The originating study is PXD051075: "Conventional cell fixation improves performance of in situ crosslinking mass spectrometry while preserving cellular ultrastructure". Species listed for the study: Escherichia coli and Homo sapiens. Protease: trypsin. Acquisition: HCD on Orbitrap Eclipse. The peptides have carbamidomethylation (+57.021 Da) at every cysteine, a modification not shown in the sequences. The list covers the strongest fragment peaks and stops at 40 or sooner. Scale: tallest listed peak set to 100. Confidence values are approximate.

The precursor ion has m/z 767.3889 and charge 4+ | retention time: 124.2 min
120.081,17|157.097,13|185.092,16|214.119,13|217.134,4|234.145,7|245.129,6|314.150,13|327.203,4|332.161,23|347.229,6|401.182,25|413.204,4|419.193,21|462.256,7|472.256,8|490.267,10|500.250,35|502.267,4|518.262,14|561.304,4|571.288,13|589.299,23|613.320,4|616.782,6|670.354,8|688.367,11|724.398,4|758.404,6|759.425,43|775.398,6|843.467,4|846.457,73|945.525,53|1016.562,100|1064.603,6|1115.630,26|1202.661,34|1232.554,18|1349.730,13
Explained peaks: -
Leading candidate: none found